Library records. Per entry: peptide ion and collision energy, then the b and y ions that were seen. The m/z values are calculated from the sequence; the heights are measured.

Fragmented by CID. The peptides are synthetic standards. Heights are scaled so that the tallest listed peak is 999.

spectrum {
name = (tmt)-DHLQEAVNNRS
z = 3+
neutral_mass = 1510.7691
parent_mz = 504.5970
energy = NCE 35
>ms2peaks
241.632: 70 b2^2+
245.622: 10 y4^2+
262.151: 10 y2
295.156: 20 y5^2+
298.174: 140 b3^2+
330.675: 20 y6^2+
345.197: 80 b1
362.203: 759 b4^2+
376.194: 100 y3
395.196: 20 y7^2+
426.724: 839 b5^2+
459.225: 70 y8^2+
462.243: 899 b6^2+
482.256: 999 b2
490.237: 669 y4
511.777: 50 b7^2+
515.767: 60 y9^2+
568.799: 60 b8^2+
584.297: 20 y10^2+
589.305: 699 y5
595.340: 739 b3
625.820: 20 b9^2+
660.342: 639 y6
703.871: 10 b10^2+
723.399: 70 b4
789.385: 779 y7
852.441: 20 b5
917.444: 120 y8
923.478: 10 b6
}

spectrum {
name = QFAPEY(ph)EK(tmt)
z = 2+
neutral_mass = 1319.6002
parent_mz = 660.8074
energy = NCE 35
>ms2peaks
276.134: 30 b2
347.171: 90 b3
376.276: 90 y1
487.725: 999 y5^2+
505.318: 100 y2
523.244: 210 y6^2+
573.267: 10 b5
596.778: 30 y7^2+
748.348: 50 y3
816.296: 20 b6
877.391: 10 y4
945.339: 20 b7
974.443: 260 y5
1045.480: 60 y6
}

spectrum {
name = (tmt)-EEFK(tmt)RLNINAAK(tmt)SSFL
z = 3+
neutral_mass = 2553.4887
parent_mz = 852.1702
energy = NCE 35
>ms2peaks
359.213: 139 b1
488.255: 222 b2
496.794: 55 b4^2+
574.845: 250 b5^2+
590.350: 28 y9^2+
631.387: 111 b6^2+
635.324: 111 b3
647.372: 83 y10^2+
688.409: 860 b7^2+
703.914: 55 y11^2+
744.951: 333 b8^2+
781.964: 166 y12^2+
801.972: 999 b9^2+
810.492: 361 y5
837.491: 194 b10^2+
873.009: 222 b11^2+
881.529: 361 y6
952.567: 333 y7
960.593: 166 y13^2+
992.582: 83 b4
1034.128: 388 y14^2+
1051.638: 139 b12^2+
1066.609: 277 y8
1095.154: 28 b13^2+
1098.649: 500 y15^2+
1138.670: 28 b14^2+
1148.683: 55 b5
1179.693: 194 y9
1261.767: 55 b6
1293.736: 139 y10
1375.810: 55 b7
1406.820: 111 y11
1488.894: 55 b8
1745.011: 28 b11
}

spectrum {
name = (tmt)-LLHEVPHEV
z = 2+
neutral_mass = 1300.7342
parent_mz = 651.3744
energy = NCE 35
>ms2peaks
343.254: 40 b1
361.724: 10 b4^2+
384.188: 60 y3
411.258: 40 b5^2+
456.338: 30 b2
459.784: 10 b6^2+
480.251: 10 y8^2+
481.241: 529 y4
528.314: 260 b7^2+
580.309: 100 y5
593.397: 889 b3
709.352: 10 y6
722.440: 180 b4
821.508: 999 b5
846.410: 20 y7
918.561: 20 b6
1055.620: 20 b7
}

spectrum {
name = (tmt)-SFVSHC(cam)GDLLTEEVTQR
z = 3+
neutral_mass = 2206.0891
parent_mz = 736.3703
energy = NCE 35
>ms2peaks
303.178: 42 y2
317.202: 42 b1
394.219: 106 b5^2+
404.225: 170 y3
464.271: 85 b2
488.259: 21 y8^2+
503.294: 276 y4
544.801: 42 y9^2+
563.339: 234 b3
602.314: 21 y10^2+
616.800: 935 b9^2+
630.825: 64 y11^2+
632.336: 404 y5
650.371: 446 b4
673.342: 595 b10^2+
710.840: 170 y12^2+
723.866: 404 b11^2+
761.379: 383 y6
779.370: 276 y13^2+
787.430: 340 b5
788.387: 361 b12^2+
822.886: 42 y14^2+
852.909: 170 b13^2+
862.427: 999 y7
872.420: 21 y15^2+
902.443: 234 b14^2+
945.954: 42 y16^2+
947.461: 64 b6
952.967: 42 b15^2+
975.511: 531 y8
1004.482: 64 b7
1016.996: 106 b16^2+
1088.595: 213 y9
1119.509: 21 b8
1203.622: 42 y10
1260.643: 170 y11
1420.674: 85 y12
}

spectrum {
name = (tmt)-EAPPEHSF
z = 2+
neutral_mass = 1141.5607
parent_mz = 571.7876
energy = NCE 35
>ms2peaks
166.086: 30 y1
253.118: 50 y2
357.166: 20 y6^2+
359.213: 40 b1
390.177: 70 y3
430.250: 80 b2
445.732: 659 b6^2+
489.248: 999 b7^2+
519.220: 80 y4
527.303: 70 b3
713.325: 30 y6
753.398: 220 b5
784.362: 10 y7
890.457: 40 b6
977.489: 70 b7
}